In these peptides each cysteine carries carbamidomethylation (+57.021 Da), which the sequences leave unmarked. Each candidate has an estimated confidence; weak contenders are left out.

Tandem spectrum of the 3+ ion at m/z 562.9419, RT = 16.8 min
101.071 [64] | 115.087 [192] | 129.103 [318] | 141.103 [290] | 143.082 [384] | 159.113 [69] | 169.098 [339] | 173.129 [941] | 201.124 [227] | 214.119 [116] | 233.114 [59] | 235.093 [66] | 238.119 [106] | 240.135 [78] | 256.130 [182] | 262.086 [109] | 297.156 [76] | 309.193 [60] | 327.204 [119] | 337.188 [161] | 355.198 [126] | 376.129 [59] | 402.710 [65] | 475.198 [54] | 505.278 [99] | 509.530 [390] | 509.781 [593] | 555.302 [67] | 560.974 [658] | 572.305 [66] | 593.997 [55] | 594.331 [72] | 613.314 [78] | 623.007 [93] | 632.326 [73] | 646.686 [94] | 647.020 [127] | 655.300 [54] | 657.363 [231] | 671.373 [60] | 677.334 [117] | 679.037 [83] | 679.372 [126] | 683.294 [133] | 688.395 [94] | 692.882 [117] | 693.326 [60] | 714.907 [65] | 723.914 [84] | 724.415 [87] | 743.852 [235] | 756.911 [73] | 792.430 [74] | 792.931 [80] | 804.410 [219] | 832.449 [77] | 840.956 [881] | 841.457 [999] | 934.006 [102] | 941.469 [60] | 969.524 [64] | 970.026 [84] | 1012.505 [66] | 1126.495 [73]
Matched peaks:
mz,ion
233.114,y2
804.410,y8
402.710,y8^2
941.469,y9
1012.505,y10
613.314,y12^2
693.326,y13^2
743.852,y14^2
201.124,b2
655.300,b13-NH3^2
173.129,a2
First choice: SITCNVAHPASSTKVD (85%)
Molecular formula: C69H115N21O26S
Mass error: -0.2 ppm
Bond coverage: 7 of 15
Residues the ladder does not order: S1-I2, N5-V6, P9-K14, V15-D16

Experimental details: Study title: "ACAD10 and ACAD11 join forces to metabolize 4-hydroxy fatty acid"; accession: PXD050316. This sample is of Homo sapiens origin. HA/SBP-tagged ACAD10 affinity-purified from HepG2 lysate with anti-HA or streptavidin beads; S-Trap digestion with trypsin/LysC; nano-LC reversed-phase C18 gradient; Orbitrap Fusion Lumos DDA with HCD, Orbitrap MS1/MS2; Proteome Discoverer Sequest search. Sample details: material: cell lysate affinity pull-down; extract: anti-HA pull-down. Spectra were recorded on Orbitrap Fusion Lumos using HCD fragmentation.